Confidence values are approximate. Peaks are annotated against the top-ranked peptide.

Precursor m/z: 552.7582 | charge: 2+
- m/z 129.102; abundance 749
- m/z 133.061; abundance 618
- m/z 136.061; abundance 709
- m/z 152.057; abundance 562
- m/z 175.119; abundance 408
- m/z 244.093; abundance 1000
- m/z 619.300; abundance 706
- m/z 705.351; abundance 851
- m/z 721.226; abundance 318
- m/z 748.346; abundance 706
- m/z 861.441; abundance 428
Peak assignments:
175.119: y1
244.093: b2
619.300: y5
748.346: y6
861.441: y7
Candidate peptides:
* DQLEGNLC[+57.0215]R	99%
PTMs: carbamidomethylation on C8
Bond coverage: 4 of 8
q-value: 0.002
Protein's organism: Cupriavidus metallidurans
Measured neutral mass: 1103.502 Da
Residues whose order the peaks leave open: D1-Q2, G5-C8

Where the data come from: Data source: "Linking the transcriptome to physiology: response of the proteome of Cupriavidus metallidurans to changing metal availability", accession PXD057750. Sampled organism(s): Cupriavidus metallidurans CH34. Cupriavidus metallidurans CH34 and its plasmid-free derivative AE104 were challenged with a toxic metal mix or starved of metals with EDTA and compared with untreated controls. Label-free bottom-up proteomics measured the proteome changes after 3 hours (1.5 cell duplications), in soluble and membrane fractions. The peptides result from digestion with trypsin. MS instrument: Orbitrap Exploris 480 | fragmentation: HCD.